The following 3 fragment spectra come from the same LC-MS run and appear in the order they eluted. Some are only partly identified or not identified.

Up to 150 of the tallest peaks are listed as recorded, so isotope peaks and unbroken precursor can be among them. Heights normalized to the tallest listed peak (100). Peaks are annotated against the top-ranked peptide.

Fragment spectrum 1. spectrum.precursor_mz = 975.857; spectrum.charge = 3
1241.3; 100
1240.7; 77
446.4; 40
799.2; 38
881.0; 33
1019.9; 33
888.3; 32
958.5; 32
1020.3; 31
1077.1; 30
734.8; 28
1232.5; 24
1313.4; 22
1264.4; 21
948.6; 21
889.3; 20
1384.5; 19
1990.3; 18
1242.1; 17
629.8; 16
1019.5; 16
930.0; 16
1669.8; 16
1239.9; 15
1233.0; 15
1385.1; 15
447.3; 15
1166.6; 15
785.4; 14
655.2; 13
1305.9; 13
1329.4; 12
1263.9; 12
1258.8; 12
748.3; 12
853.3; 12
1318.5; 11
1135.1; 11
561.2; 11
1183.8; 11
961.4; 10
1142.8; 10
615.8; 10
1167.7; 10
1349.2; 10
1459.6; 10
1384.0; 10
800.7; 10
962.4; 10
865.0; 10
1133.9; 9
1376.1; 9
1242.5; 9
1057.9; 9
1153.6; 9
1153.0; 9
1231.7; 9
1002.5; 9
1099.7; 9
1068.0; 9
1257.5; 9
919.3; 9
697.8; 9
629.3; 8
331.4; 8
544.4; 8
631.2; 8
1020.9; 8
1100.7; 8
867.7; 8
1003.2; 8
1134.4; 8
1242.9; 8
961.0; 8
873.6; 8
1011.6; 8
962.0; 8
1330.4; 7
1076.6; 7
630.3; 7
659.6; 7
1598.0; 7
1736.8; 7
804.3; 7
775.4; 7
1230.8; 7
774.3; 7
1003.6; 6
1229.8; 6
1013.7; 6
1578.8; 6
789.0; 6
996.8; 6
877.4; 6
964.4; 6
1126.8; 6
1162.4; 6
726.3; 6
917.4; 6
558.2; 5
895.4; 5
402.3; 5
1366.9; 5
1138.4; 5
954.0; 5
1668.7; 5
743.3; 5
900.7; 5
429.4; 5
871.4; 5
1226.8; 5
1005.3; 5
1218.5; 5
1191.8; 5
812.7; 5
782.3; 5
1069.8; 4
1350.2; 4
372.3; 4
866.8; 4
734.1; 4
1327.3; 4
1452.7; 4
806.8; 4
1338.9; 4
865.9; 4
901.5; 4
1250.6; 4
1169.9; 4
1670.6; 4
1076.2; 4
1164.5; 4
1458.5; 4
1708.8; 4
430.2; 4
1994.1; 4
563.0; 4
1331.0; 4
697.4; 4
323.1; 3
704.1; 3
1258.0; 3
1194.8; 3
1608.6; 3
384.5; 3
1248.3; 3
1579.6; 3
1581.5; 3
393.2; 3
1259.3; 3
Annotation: 446.4 = y4, 561.2 = y5 +N(deam), 888.3 = y8 +NNV, 1166.6 = y10 +YD, 1329.4 = y11 +Y, 1668.7 = y14 +PLE, 1013.7 = y15++ +K(tmt), 1263.9 = y20++, 1313.4 = y21++ +V, 900.7 = b7, 629.8 = b8++ +K(tmt), 734.8 = b10++ +PL, 799.2 = b11++ +E, 881.0 = b12++ +Y, 1019.9 = b14++ +YD, 1076.6 = b15++ +N, 1133.9 = b16++ +N, 1240.7 = b18++ +VN(deam), 1376.1 = b21++ +GTL, 655.2 = b5-H2O, 1231.7 = b18-H2O++, 447.3 = y4 iso1, 889.3 = y8 iso1, 1167.7 = y10 iso1, 1330.4 = y11 iso1
Potential peptides:
1. (tmt)-AVGESVQK(tmt)PLEYYDNNVN(deam)GTLR [probable]
Molecular formula: C123[13C]8H207N31[15N]2O42
Calculated mass: 2924.5285 Da
Intensity explained: 30%
Bond coverage: 13 of 21

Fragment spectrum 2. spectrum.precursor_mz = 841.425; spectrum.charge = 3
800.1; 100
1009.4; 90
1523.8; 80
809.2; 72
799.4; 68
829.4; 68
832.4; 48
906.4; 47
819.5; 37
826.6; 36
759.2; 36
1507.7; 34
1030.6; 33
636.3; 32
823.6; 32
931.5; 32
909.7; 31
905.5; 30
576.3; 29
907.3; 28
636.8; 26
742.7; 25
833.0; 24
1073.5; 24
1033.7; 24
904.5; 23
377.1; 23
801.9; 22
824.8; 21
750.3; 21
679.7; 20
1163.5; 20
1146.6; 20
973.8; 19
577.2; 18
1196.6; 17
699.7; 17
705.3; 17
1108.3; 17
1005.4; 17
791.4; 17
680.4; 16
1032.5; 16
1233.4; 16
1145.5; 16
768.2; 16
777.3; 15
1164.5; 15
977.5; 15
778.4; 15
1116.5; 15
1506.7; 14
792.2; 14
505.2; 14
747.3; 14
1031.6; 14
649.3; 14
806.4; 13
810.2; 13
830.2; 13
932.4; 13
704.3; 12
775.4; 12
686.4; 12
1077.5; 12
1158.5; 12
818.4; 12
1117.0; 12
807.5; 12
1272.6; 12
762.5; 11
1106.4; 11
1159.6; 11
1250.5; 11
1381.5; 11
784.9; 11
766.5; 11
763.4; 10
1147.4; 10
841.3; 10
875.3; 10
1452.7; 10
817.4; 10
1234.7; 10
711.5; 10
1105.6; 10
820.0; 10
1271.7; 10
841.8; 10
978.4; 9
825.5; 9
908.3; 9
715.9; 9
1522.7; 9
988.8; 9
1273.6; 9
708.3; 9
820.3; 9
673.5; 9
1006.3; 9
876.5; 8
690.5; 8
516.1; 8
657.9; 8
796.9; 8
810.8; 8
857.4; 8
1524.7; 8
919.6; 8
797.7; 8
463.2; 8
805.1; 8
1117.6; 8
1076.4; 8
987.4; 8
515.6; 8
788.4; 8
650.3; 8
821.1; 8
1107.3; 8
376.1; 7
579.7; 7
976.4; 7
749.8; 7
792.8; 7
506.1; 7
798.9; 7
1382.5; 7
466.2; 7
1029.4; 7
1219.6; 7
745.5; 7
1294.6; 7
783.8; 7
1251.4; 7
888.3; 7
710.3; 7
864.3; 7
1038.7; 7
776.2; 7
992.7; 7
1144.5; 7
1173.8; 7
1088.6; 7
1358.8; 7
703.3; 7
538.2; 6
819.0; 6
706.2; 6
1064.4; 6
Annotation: 377.1 = y3 +SDR, 505.2 = y4 +Q, 576.3 = y5 +A, 704.3 = y6 +Q, 791.4 = y7 +S, 906.4 = y8 +D, 1005.4 = y9 +V, 1106.4 = y10 +T, 1163.5 = y11 +G, 1250.5 = y12 +S, 775.4 = b5, 832.4 = b6 +G, 931.5 = b7 +V, 1030.6 = b8 +V, 1272.6 = b10 +Q(deam)L, 680.4 = b11++ +S, 759.2 = b13++ +GT, 809.2 = b14++ +V, 909.7 = b16++ +DS, 1009.4 = b18++ +QA, 1073.5 = b19++ +Q, 1117.0 = b20++ +S, 888.3 = y8-H2O, 987.4 = y9-H2O, 800.1 = b14-H2O++, 907.3 = y8 iso1, 932.4 = b7 iso1, 1006.3 = y9 iso1, 1031.6 = b8 iso1, 1107.3 = y10 iso1, 1164.5 = y11 iso1, 1251.4 = y12 iso1, 1273.6 = b10 iso1
Potential peptides:
1. (tmt)-VETTDGVVQ(deam)LSGTVDSQAQSDR [probable]
2. (tmt)-VETTDGVVQLSGTVDSQAQSDR picked at isotope +1 [outside chance]
Molecular formula: C100[13C]4H173N28[15N]O43
Calculated mass: 2521.2347 Da
Intensity explained: 34%
Bond coverage: 15 of 21

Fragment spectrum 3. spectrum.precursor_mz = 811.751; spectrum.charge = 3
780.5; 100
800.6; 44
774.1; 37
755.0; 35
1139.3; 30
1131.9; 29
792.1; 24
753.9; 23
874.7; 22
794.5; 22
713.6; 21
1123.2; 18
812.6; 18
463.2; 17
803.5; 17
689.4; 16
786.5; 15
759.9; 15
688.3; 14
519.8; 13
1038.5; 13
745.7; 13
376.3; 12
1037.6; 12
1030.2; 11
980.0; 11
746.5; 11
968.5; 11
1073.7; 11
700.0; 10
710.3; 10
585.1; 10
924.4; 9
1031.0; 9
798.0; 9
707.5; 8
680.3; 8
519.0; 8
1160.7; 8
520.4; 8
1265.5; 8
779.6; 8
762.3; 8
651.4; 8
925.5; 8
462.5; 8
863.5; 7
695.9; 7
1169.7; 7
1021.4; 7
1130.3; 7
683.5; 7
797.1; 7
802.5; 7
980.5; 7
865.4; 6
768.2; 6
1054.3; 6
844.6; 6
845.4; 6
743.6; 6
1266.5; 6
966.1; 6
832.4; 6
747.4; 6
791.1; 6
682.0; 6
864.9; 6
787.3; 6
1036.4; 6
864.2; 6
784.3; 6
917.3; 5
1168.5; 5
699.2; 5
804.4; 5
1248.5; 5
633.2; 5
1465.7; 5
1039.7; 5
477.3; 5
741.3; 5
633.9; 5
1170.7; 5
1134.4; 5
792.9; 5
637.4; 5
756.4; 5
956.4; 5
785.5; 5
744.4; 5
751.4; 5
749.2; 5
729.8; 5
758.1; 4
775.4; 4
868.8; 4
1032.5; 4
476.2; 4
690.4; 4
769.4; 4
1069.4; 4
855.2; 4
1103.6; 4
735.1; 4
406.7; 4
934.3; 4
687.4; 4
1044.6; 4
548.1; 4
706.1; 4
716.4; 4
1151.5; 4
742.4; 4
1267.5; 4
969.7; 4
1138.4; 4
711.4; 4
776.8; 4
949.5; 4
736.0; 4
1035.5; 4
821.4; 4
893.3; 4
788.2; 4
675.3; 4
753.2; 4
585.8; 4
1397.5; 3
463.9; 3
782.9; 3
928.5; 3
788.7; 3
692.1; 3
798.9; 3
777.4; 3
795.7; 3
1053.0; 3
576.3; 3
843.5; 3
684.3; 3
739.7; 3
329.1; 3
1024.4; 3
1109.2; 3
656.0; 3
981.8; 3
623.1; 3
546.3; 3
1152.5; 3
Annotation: 376.3 = y1 +K(tmt), 463.2 = y2 +S, 707.5 = y4 +DQ(deam), 821.4 = y5 +N, 949.5 = y6 +Q, 1265.5 = y9 +NDS, 755.0 = y11++ +LM, 924.4 = b7, 1037.6 = b8 +L, 585.1 = b9++ +M, 689.4 = y4-H2O, 746.5 = y11-H2O++, 798.0 = b13-H2O++, 690.4 = y4-H2O iso1, 1266.5 = y9 iso1
Potential peptides:
1. (tmt)-AAPDVQLLMNDSQNDQ(deam)SK(tmt) [outside chance]
2. (tmt)-AAPDVQLLMN(deam)DSQNDQSK(tmt) [outside chance]
3. (tmt)-AAPDVQ(deam)LLMNDSQNDQSK(tmt) [outside chance]
4. (tmt)-AAPDVQLLMNDSQN(deam)DQSK(tmt) [outside chance]
Positional isomers that this scan does not fully resolve.

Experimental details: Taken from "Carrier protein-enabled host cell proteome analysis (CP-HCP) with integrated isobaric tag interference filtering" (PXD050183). The sample material stems from Escherichia coli. Proteolysis: trypsin. MS2 spectra: CID, acquired on Orbitrap Fusion. Fragment masses are of low resolution, good to about 0.5 m/z.